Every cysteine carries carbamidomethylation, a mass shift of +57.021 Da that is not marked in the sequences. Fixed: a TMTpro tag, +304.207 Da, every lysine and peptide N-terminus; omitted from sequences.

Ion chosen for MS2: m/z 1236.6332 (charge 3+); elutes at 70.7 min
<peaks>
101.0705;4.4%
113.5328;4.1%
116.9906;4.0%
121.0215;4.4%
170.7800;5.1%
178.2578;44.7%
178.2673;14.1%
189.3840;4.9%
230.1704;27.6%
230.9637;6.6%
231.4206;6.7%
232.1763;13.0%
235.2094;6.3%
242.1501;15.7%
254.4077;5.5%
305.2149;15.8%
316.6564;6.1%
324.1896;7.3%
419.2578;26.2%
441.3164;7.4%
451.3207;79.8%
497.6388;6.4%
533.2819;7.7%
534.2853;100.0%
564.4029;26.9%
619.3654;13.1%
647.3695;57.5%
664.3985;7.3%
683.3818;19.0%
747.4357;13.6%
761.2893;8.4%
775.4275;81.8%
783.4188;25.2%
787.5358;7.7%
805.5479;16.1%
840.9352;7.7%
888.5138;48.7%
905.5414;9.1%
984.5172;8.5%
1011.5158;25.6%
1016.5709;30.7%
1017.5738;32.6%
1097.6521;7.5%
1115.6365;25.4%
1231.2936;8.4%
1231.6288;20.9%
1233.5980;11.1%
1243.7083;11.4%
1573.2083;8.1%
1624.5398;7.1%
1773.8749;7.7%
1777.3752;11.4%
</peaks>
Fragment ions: y1 = 451.32 | y2 = 564.40 | y4 = 805.55 | y8 2+ = 683.38 | y10 2+ = 783.42 | y11 2+ = 840.94 | y14 2+ = 1011.52 | b1 = 419.26 | b2 = 534.29 | b3 = 647.37 | b4 = 775.43 | b5 = 888.51 | b6 = 1016.57 | b7 = 1115.64 | b8 = 1243.71 | y4-H2O = 787.54 | a4 = 747.44 | internal LQ = 242.15 | immonium Q = 101.07 | whole tag = 305.21 | b6 iso1 = 1017.57
Potential peptides:
  NDLQLQVQAEQDNLNDAEERCDQLIK	99%
Elemental formula: C142[13C]14H257N41[15N]4O56S
Calculated monoisotopic mass: 3706.8718 Da
Precursor mass error: +1.6 ppm
Bond coverage: 15 of 25
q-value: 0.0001
Protein: Myosin-6 (Myh6, Q02566)
Order not fixed by the main ion series: A9-D12, N13-N15, A17-E18, E19-D22, Q23-L24

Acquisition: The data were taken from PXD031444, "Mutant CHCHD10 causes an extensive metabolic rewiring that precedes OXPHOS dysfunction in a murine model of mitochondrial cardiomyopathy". Origin (species): Mus musculus. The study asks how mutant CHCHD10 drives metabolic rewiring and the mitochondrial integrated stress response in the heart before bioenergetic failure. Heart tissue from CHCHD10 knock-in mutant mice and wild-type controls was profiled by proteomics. Sample conditions: material: heart. Cleaved with trypsin. Tandem mass spectra were obtained on Orbitrap Fusion Lumos by means of HCD fragmentation.